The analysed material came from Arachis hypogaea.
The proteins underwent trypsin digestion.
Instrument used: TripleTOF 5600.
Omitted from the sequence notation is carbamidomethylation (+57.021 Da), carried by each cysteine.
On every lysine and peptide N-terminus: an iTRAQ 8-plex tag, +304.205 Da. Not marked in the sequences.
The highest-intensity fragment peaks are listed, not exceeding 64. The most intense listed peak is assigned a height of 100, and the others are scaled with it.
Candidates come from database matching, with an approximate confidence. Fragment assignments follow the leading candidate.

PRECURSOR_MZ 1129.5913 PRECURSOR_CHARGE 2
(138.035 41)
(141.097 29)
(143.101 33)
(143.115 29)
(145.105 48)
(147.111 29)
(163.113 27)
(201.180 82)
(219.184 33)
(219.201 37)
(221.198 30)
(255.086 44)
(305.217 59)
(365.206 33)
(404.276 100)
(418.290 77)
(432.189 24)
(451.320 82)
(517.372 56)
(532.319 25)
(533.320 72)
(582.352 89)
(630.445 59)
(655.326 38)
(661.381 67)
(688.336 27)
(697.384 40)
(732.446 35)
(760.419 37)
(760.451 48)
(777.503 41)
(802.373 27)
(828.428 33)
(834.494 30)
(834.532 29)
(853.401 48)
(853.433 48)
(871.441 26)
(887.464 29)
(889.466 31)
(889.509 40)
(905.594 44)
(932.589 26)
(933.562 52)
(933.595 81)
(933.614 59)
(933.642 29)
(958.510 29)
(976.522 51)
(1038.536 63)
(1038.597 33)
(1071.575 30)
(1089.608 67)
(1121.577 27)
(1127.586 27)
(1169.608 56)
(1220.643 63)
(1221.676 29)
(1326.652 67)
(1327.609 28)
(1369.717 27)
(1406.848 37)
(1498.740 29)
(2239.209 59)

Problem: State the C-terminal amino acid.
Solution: Lysine [K].

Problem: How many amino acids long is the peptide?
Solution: Peptide length = 14 residues.

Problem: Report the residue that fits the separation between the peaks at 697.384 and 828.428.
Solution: A gap of 131.044 fits methionine (M), residue mass 131.040.

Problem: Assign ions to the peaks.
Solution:
- 451.32: y1 +K
- 582.35: y2 +M
- 697.38: y3 +D
- 828.43: y4 +M
- 1169.61: y7 +MPI
- 1369.72: y9 +SL
- 1498.74: y10 +E
- 418.29: b1 +I
- 533.32: b2 +D
- 661.38: b3 +Q
- 760.45: b4 +V
- 889.51: b5 +E
- 976.52: b6 +S
- 1089.61: b7 +L
- 1220.64: b8 +M
- 958.51: b6-H2O

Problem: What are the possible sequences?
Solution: IDQVESLMPIMDMK, probability 99%